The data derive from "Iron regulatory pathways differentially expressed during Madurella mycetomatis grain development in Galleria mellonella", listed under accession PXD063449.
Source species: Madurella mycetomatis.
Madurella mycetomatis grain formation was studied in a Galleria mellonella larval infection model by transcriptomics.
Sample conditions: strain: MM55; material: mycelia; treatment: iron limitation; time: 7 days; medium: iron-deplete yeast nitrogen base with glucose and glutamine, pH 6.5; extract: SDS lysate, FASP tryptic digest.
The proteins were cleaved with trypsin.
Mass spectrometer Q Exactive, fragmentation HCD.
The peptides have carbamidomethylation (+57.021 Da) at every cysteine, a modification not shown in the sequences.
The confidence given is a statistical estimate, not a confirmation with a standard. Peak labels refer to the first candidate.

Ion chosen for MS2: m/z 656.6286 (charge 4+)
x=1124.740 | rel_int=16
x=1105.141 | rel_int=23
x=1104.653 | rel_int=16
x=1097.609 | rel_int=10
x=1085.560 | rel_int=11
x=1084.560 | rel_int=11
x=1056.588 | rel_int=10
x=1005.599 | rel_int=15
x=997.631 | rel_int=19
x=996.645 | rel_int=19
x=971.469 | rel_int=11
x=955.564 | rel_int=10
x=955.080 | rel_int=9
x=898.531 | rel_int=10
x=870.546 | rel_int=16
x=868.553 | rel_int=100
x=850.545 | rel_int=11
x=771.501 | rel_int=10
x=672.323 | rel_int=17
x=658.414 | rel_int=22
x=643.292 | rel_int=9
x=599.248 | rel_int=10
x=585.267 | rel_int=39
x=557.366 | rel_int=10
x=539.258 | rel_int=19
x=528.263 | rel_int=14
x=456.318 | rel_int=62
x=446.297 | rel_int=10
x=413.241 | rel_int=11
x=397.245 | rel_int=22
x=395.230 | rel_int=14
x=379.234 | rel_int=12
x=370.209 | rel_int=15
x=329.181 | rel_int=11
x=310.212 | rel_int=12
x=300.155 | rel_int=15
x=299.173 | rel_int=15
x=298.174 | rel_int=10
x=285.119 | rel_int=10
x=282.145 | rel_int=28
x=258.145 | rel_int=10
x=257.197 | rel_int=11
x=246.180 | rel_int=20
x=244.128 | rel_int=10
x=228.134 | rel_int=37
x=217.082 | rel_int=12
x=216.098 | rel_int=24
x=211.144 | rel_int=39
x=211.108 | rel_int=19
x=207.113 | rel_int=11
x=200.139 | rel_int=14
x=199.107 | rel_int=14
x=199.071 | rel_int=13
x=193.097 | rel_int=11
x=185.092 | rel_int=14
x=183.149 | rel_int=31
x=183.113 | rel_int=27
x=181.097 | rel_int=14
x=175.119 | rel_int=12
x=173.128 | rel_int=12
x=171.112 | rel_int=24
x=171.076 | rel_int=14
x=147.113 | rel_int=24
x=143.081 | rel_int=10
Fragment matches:
y1 147.113
y2 246.180
y4 456.318
y5 557.366
y6 658.414
y7 771.501
y8 868.553
y9 996.645
y10 1124.740
y16++ 898.531
y17++ 955.080
y18++ 1005.599
y20++ 1104.653
b2 228.134
b3 329.181
y8-H2O 850.545
b2-NH3 211.108
a2 200.139
int(PTT-H2O) 282.145
int(PTT) 300.155
int(PLV) 310.212
int(PTTI) 413.241
int(PTTID) 528.263
int(PTTIDD) 643.292
Putative peptide: INTSPTTIDDKEALKKPLTTPLVK
Assignment confidence: firm
Mods: none | Formula: C117H203N29O38 | Mass error: +0.3 ppm | Backbone bonds with an ion: 15 of 23 | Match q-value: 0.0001 | Protein: DUF6699 domain-containing protein (MMYC01_206464, A0A175VVU3) | Position in protein: 61-84 | Residues the ladder does not order: I1-N2, P5-T6, D9-L14, P21-L22